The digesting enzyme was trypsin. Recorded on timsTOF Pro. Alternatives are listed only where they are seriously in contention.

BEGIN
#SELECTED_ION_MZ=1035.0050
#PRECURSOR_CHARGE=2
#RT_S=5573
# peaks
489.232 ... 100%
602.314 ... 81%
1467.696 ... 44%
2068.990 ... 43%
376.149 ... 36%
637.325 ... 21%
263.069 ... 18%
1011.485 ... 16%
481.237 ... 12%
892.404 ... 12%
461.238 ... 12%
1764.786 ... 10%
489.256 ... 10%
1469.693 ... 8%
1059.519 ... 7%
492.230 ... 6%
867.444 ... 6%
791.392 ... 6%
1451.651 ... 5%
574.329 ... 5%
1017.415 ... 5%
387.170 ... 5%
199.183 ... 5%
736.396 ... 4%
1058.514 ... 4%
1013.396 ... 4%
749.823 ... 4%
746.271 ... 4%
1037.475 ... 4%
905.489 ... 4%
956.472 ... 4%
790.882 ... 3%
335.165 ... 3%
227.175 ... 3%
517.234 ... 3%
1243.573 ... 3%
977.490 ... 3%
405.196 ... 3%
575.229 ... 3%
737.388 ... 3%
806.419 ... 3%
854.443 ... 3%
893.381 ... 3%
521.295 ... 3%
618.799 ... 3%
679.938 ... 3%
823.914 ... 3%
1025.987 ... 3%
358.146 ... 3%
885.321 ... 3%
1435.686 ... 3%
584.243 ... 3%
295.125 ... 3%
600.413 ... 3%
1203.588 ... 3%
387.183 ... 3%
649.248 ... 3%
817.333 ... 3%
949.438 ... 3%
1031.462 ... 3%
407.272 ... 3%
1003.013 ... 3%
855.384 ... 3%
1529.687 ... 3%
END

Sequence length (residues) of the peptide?
The peptide has 19 residues.

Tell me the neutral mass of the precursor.
From (m/z − 1.00728) × 2 we get 2067.995 Da.

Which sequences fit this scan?
- DM[Oxidation]IILPEMVGSMVGVYNGK - 99%

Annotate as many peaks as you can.
227.18 is int II | 263.07 is b2 | 358.15 is b3-H2O | 376.15 is b3 | 461.24 is a4 | 481.24 is y4 | 489.23 is b4 | 602.31 is b5 | 637.33 is y6 | 736.40 is y7 | 790.88 is y15^2 | 867.44 is y8 | 977.49 is y18^2 | 1011.49 is y10 | 1025.99 is prec-H2O^2 | 1058.51 is b9 | 1467.70 is y14 | 2068.99 is prec

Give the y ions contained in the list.
y4, y6, y7, y8, y10, y14, y15 and y18.

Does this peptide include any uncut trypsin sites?
The peptide contains none.